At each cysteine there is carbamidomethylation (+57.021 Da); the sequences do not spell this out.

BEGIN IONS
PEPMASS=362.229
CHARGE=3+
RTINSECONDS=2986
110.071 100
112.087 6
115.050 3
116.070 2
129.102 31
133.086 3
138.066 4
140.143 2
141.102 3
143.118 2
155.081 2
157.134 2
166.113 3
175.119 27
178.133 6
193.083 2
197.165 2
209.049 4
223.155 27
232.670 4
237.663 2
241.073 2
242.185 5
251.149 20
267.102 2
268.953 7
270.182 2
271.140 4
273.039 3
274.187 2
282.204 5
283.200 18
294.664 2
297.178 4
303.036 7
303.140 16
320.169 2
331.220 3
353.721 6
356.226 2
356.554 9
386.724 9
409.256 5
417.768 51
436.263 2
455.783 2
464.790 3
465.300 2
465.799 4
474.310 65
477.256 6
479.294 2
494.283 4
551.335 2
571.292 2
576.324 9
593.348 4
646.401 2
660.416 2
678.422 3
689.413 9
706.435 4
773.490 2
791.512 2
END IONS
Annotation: y1 +R 175.12 | y2 +R 331.22 | y2^2 166.11 | y3 +Y 494.28 | y4 +V 593.35 | y4^2 297.18 | y5 +I 706.44 | y5^2 353.72 | y6^2 +K 417.77 | y7^2 +L 474.31 | b2 +HL 251.15 | b7^2 455.78 | y3-17 477.26 | y4-17 576.32 | y5-17 689.41 | y6-17^2 409.26 | y7-17^2 465.80 | b4-18^2 237.66 | a2 223.16 | precursor-18^3 356.23 | precursor-17^3 356.55 | internal-LK 242.19 | internal-YR 320.17 | H immonium 110.07 | R-17 immonium 112.09
Best candidate: HLKIVYRR, 99%
Monoisotopic mass: 1083.6665 Da
Cleavages seen: 7 of 7
Species: Homo sapiens
Measured neutral mass: 1083.665 Da

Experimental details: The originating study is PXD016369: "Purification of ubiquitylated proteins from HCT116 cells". The origin of the sample is Homo sapiens. The sample: strain: HCT116; material: cells; health: colon carcinoma; treatment: untreated; dose: 0 M; time: 0 min; extract: di-Gly peptide enrichment of TUBE-captured ubiquitylated proteins. Proteolysis was carried out with trypsin. Note that the instrument was Q Exactive.